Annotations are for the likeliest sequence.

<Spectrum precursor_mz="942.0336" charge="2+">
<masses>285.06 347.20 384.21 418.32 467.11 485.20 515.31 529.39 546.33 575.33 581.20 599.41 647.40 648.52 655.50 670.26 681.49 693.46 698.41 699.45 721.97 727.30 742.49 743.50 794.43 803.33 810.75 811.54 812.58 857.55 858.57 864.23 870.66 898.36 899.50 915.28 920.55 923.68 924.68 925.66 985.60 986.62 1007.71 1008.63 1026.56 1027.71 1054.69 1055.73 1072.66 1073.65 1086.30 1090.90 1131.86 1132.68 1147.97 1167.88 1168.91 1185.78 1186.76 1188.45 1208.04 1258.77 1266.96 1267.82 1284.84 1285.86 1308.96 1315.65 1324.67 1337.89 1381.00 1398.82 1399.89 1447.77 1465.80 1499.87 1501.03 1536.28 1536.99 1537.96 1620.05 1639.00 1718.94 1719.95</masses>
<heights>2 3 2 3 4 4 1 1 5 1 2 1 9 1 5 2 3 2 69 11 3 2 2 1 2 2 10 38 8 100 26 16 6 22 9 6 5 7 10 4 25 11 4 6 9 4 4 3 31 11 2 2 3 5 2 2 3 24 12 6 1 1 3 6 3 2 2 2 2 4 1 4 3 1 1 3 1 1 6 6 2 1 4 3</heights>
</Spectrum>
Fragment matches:
m/z 347.20: y3 +TVK
m/z 418.32: y4 +A
m/z 546.33: y5 +Q
m/z 647.40: y6 +T
m/z 857.55: y8 +PL
m/z 985.60: y9 +Q
m/z 1072.66: y10 +S
m/z 1185.78: y11 +L
m/z 1284.84: y12 +V
m/z 1398.82: y13 +N
m/z 1499.87: y14 +T
m/z 864.23: y16++ +QV
m/z 384.21: b3 +[+43.0058]-LQV
m/z 485.20: b4 +T
m/z 698.41: b6 +NV
m/z 811.54: b7 +L
m/z 898.36: b8 +S
m/z 1026.56: b9 +Q
m/z 1337.89: b12 +PLT
m/z 1465.80: b13 +Q
m/z 1536.99: b14 +A
m/z 742.49: y7-H2O
m/z 1054.69: y10-H2O
m/z 1267.82: y12-NH3
m/z 681.49: b6-NH3
m/z 794.43: b7-NH3
m/z 1008.63: b9-H2O
m/z 1447.77: b13-H2O
m/z 1718.94: b16-H2O
m/z 648.52: y6 M+1
m/z 699.45: b6 M+1
m/z 812.58: b7 M+1
m/z 858.57: y8 M+1
m/z 899.50: b8 M+1
m/z 986.62: y9 M+1
m/z 1027.71: b9 M+1
m/z 1055.73: y10-H2O M+1
m/z 1073.65: y10 M+1
m/z 1186.76: y11 M+1
m/z 1285.86: y12 M+1
m/z 1399.89: y13 M+1
m/z 1501.03: y14 M+1
m/z 1537.96: b14 M+1
Sequence: [+43.0058]-LQVTNVLSQPLTQATVK
Certainty: 90%
Mods: carbamylation on the N-terminus
Chemical formula: C82H143N23O27
Precursor mass error: +0.1 ppm
Share of listed intensity explained: 81%
Bonds covered: 12 of 16
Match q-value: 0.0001
Order taken from the database: Q2-V3, P10-L11, T15-K17

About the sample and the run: The study covers Homo sapiens and Mus musculus. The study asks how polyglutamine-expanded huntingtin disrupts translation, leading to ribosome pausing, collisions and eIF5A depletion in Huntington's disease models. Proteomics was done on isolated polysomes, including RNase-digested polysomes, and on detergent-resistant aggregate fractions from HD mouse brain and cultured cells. Protease used: trypsin. Fragment tolerance: 0.5 m/z.